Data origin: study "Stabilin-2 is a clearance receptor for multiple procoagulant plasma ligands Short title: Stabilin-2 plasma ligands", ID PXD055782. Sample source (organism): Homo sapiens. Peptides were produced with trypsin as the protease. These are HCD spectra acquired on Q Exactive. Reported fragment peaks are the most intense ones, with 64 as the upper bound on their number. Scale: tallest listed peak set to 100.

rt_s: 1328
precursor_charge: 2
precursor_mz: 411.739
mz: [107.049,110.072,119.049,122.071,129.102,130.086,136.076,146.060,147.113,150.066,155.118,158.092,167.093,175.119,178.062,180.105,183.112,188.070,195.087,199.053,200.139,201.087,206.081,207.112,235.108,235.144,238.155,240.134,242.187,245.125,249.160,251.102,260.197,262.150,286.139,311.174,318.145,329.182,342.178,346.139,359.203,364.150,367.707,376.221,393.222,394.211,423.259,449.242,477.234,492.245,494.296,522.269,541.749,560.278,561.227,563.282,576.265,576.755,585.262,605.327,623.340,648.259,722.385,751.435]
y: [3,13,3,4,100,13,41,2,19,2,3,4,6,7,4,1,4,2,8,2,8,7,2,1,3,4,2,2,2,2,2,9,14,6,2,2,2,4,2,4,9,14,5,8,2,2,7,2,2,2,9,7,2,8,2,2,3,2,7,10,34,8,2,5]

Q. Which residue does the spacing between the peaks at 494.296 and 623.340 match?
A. Difference 129.044, in line with glutamate (E) (residue mass 129.043).

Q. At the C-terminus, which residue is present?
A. Lysine (K).

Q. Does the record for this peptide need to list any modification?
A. No, none to report.

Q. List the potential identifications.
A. {"AKEAYLK": 0.99}

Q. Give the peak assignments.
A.
y_1-18: 129.102
Y immonium: 136.076
y_5: 623.340
y_1: 147.113
y_2: 260.197
int(EAY): 364.150
y_1-17: 130.086
y_5-18: 605.327
y_4: 494.296
b_2: 200.139
y_6^2: 376.221
y_3: 423.259
y_6-17^2: 367.707
y_6: 751.435
b_2-17: 183.112
int(EAY-18): 346.139
b_3: 329.182
b_5: 563.282
b_3-18: 311.174
int(EAYL): 477.234
int(KEAY): 492.245
y_2-18: 242.187

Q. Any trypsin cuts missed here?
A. 1 in total, after K2.

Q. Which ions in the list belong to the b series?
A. b2, b3 and b5.

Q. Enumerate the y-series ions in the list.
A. y1, y2, y3, y4, y5 and y6.

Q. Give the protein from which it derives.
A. Protein O-mannosyl-transferase TMTC3 (TMTC3, Q6ZXV5), residues 582 to 588.